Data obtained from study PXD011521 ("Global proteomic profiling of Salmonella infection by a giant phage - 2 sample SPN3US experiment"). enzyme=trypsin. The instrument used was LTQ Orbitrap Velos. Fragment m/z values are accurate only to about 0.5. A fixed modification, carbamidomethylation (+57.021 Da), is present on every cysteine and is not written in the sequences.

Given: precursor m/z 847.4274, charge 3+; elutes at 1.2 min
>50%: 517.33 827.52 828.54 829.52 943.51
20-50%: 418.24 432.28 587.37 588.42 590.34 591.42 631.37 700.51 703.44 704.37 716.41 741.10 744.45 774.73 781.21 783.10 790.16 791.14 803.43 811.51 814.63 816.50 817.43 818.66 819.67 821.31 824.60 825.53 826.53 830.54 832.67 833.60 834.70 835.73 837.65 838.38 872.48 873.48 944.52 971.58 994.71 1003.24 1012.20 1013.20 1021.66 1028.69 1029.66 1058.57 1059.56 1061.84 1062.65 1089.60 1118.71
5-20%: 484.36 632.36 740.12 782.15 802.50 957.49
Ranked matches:
#1 SILAVTN(deam)EPDVDQTIVQQAVQDR | low, 50%
#2 SILAVTNEPDVDQ(deam)TIVQQAVQDR | very low, 30%
Assigned peaks for the first candidate:
  418.24 y3
  517.33 y4
  588.42 y5
  716.41 y6
  943.51 y8
  484.36 b5
  700.51 b7
  811.51 b8-H2O
  944.52 y8 13C